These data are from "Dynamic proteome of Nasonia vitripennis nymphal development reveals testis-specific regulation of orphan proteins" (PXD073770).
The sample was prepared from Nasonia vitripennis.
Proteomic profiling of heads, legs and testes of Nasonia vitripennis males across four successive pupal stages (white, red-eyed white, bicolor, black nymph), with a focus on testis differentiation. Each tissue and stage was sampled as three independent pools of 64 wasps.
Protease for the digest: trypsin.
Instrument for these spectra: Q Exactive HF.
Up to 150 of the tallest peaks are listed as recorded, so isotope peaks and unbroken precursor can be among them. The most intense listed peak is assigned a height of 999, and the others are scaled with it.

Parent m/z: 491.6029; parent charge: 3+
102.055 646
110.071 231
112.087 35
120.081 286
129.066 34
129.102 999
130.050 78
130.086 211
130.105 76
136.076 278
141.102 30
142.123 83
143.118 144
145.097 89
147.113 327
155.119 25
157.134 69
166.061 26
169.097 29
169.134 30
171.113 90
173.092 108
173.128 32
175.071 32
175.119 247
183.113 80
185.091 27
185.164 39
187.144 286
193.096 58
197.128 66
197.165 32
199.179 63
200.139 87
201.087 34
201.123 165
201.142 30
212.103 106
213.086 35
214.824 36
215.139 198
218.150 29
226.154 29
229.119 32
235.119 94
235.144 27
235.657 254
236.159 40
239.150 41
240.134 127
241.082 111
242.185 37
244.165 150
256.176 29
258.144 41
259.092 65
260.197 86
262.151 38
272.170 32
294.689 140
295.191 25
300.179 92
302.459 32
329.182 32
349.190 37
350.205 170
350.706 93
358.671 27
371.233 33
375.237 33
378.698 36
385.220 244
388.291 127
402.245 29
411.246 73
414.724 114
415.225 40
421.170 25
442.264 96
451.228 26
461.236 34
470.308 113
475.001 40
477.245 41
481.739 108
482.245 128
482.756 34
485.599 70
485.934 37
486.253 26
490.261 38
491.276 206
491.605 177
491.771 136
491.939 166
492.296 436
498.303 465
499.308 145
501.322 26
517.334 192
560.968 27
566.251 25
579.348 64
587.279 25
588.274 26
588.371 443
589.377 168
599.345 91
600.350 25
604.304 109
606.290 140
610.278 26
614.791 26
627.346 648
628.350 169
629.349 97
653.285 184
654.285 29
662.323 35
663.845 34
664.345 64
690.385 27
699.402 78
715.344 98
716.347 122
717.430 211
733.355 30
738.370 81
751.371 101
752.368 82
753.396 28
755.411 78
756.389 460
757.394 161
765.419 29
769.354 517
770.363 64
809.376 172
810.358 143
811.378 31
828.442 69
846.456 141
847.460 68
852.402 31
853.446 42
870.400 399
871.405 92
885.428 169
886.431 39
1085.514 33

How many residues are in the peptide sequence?
Its length is 12 residues.

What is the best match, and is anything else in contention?
VREIEEEAEKLK
Match confidence: 99%

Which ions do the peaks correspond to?
102.055 immonium E, 112.087 immonium R-NH3, 120.081 b2-NH3(2+), 129.102 y1-H2O, 130.086 y1-NH3, 130.105 y1-H2O 13C, 147.113 y1, 239.150 b2-NH3, 242.185 y2-H2O, 256.176 b2, 260.197 y2, 294.689 y5(2+), 295.191 y5(2+) 13C, 329.182 int AEK, 350.205 y6-H2O(2+), 350.706 y6-H2O(2+) 13C, 378.698 b6(2+), 385.220 b3, 388.291 y3, 414.724 y7-H2O(2+), 415.225 y7-H2O(2+) 13C, 442.264 int AEKL, 470.308 a4, 485.599 precursor-H2O(3+), 485.934 precursor-H2O(3+) 13C, 491.605 precursor(3+), 491.939 precursor(3+) 13C, 498.303 b4, 499.308 b4 13C, 517.334 y4, 588.371 y5, 589.377 y5 13C, 627.346 b5, 628.350 b5 13C, 629.349 b5 13C2, 663.845 b11(2+), 699.402 y6-H2O, 738.370 b6-H2O, 756.389 b6, 757.394 b6 13C, 828.442 y7-H2O, 846.456 y7, 847.460 y7 13C, 885.428 b7, 886.431 b7 13C, 1085.514 b9
Another precursor seems to contribute: ITYEQMAK (2+), giving 215.139 b2, 218.150 y2, 349.190 y3, 477.245 y4, 606.290 y5, 769.354 y6, 870.400 y7